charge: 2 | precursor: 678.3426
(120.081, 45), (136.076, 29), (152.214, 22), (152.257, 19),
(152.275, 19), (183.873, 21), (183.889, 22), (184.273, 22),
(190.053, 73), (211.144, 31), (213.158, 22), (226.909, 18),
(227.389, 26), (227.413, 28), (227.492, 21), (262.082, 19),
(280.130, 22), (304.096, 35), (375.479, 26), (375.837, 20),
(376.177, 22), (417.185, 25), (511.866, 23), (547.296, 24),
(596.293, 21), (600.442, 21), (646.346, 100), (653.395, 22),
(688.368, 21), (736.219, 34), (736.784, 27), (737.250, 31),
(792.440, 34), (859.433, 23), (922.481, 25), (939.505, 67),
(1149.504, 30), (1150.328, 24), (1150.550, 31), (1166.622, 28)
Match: [Acetyl]-M[Oxidation]NIFDRKINF
Confidence in the match: very high
Precursor mass error: +0.2 ppm; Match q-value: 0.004
Peak assignments: {"646.346": "precursor-CH4SO(2+)", "190.053": "b1", "939.505": "y7", "120.081": "immonium F", "304.096": "b2", "792.440": "y6", "1166.622": "y9", "922.481": "y7-NH3", "417.185": "b3", "547.296": "int(FDRK)", "280.130": "y2"}

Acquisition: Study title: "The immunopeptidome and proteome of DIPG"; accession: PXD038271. The sample material stems from Homo sapiens. The workflow contained no protease digestion step. Dissociation method: HCD.